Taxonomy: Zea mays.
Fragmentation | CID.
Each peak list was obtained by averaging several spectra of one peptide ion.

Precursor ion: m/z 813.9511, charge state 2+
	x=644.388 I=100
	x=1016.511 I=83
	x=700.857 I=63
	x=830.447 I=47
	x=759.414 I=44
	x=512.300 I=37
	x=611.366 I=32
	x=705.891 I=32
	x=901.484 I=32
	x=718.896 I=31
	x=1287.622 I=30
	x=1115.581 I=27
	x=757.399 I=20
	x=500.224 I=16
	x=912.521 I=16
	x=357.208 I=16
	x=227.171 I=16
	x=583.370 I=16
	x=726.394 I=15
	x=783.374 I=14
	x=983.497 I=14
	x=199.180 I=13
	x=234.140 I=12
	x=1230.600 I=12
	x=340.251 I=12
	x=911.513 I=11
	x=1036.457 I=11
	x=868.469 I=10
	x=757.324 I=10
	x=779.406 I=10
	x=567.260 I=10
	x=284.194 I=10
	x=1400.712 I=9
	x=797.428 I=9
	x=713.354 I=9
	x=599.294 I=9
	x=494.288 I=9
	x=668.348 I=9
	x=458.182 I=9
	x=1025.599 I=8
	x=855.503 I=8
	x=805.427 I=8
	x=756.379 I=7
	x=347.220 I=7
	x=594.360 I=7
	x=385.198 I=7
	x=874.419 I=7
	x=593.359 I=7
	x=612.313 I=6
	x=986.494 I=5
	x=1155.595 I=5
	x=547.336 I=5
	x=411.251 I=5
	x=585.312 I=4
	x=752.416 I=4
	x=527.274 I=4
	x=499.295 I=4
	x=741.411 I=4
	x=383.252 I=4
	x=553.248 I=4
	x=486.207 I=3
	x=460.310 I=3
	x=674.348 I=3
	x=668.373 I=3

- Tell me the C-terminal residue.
  K, lysine.

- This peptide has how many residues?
  16 residues in total.

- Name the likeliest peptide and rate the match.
  - LLLGDVDAADPSLISK (confidence 99%)

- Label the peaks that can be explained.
  644.388 is y6; 1016.511 is y10; 700.857 is y14++; 830.447 is y8; 759.414 is y7; 512.300 is b5; 611.366 is b6; 901.484 is y9; 1287.622 is y13; 1115.581 is y11; 757.399 is y15++; 227.171 is b2; 583.370 is a6; 726.394 is b7; 983.497 is b10; 199.180 is a2; 234.140 is y2; 1230.600 is y12; 340.251 is b3; 868.469 is b9; 779.406 is b8-H2O; 284.194 is internal LLG; 1400.712 is y14; 797.428 is b8; 494.288 is b5-H2O; 805.427 is prec-NH3++; 347.220 is y3; 385.198 is internal LGDV; 593.359 is b6-H2O; 547.336 is y5; 411.251 is internal PSLI; 741.411 is y7-H2O; 460.310 is y4

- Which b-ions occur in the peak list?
  b2, b3, b5, b6, b7, b8, b9 and b10.

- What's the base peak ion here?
  That peak, m/z 644.388, is y6: the last 6 residues (PSLISK), charge 1+.

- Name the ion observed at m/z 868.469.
  mz=868.469; ion=b9; description=the first 9 residues (LLLGDVDAA), charge 1+

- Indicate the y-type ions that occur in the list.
  y2, y3, y4, y5, y6, y7, y8, y9, y10, y11, y12, y13, y14 and y15.